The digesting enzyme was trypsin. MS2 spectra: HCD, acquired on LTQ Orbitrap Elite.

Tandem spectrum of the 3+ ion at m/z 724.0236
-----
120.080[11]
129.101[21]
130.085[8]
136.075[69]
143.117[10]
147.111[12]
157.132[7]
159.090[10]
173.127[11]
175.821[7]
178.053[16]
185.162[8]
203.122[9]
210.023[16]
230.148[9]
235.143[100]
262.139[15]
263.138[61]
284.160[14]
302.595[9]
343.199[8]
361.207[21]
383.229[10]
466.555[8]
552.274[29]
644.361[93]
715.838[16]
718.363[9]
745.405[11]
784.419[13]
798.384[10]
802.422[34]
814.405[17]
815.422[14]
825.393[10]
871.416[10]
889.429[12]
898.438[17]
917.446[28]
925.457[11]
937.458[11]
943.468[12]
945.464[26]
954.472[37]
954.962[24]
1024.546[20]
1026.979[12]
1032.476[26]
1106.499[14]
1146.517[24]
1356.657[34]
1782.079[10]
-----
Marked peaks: 129.101 is y1-H2O, 130.085 is y1-NH3, 136.075 is imm(Y), 147.111 is y1, 235.143 is a2, 262.139 is y2, 263.138 is b2, 284.160 is int. PSV, 343.199 is y3-H2O, 361.207 is y3, 383.229 is int. PSVV, 644.361 is y6, 718.363 is prec-NH3³⁺, 745.405 is y7, 784.419 is y8-H2O, 802.422 is y8, 814.405 is b7, 889.429 is y17-NH3²⁺, 917.446 is y9, 945.464 is y18-H2O²⁺, 954.472 is y18²⁺, 954.962 is b18²⁺, 1024.546 is b9, 1026.979 is y19-H2O²⁺, 1032.476 is y10, 1146.517 is y11, 1356.657 is y13
Best candidate: VYLEAHTPLNDDGTPSVVDK, confident
PTMs: none | Molecular formula: C95H148N24O34 | Backbone bonds with an ion: 11 of 19 | Neutral mass: 2169.049 Da | Residues whose order the peaks leave open: V1-Y2, L3-T7, P8-L9, P15-V17